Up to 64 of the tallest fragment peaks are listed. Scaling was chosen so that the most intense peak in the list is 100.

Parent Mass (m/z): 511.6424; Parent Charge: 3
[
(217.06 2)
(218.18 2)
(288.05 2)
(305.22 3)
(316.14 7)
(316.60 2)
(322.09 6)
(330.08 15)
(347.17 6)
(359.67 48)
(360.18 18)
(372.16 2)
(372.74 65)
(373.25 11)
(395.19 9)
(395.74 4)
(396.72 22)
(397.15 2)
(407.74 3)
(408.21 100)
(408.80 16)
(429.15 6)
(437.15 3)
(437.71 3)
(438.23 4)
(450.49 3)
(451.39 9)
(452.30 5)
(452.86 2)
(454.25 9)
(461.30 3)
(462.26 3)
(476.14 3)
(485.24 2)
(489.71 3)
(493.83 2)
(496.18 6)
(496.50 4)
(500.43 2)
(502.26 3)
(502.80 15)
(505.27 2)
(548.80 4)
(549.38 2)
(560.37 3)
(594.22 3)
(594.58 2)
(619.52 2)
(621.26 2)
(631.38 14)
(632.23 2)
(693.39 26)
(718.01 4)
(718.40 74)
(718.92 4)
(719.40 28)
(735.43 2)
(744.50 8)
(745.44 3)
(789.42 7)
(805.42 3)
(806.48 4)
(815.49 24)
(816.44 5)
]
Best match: [+304.2071]-GVVALAPIADFR
Certainty: 99%
Elemental formula: C65[13C]7H118N16[15N]2O18 | Calculated monoisotopic mass: 1531.9047 Da | Share of listed intensity explained: 57% | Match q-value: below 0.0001 | Protein match: Putative lipase/esterase (KY5_4260, A0A291QCH5) | Position in protein: 179-190 | Measured neutral mass: 1531.905 Da
Fragment annotation:
y2	322.09
y6++	359.67
b5++	372.74
y7++	395.19
b6++	408.21
y3	437.15
b2	461.30
b9++	548.80
b3	560.37
b4	631.38
b4 isotope	632.23
y6	718.40
b5	744.50
b5 isotope	745.44
y7	789.42
b6	815.49
b6 isotope	816.44

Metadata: Taxonomy: Streptomyces formicae. The sample: material: whole-cell biomass; medium: SFM agar; time: 5 days growth. Digestion was done with trypsin. How were the spectra acquired? On Orbitrap Eclipse, using CID. Fragment masses are of low resolution, good to about 0.5 m/z.